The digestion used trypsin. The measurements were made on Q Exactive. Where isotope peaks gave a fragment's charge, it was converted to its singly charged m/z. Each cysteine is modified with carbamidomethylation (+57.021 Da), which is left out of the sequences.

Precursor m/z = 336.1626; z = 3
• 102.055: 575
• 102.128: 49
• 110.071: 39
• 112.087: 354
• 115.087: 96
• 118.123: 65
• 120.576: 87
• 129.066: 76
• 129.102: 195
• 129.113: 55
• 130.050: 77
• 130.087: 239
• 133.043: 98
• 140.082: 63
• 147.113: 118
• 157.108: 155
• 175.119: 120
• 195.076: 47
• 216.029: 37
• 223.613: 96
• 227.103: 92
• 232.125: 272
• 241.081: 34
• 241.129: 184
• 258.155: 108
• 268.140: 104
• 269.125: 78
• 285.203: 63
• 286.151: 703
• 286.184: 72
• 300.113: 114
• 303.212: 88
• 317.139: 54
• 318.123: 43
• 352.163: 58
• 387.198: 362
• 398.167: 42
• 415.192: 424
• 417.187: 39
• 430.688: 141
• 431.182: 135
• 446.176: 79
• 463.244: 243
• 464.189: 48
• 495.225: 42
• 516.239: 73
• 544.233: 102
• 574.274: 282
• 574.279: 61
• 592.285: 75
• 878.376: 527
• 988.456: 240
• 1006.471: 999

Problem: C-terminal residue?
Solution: Residue: lysine (K).

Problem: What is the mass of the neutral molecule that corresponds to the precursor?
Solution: 1005.466 Da, where the mass equals 3 times (m/z − 1.00728).

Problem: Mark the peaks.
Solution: y1 +K 147.113, y2 +R 303.212, y3 +C 463.244, y3(2+) 232.125, y4 +E 592.285, b2 +RE 286.151, b3 +E 415.192, b4 +E 544.233, b6(2+) +CR 430.688, y1-H2O 129.102, y1-NH3 130.087, y2-H2O 285.203, y2-NH3 286.184, y3-NH3(2+) 223.613, y4-H2O 574.274, y5-H2O(2+) 352.163, b2-H2O 268.140, b2-NH3 269.125, b3-NH3 398.167, a1 129.113, a2 258.155, a3 387.198, a4 516.239, p 1006.471, internal CR 317.139, immonium E 102.055, immonium R-NH3 112.087, immonium C(cam) 133.043

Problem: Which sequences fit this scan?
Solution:
1. REEECRK (prob. 0.98)

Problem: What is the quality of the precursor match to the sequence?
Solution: Compared with the calculated m/z (336.1627), the error amounts to -0.2 ppm.

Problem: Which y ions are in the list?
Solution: y1, y2, y3 and y4.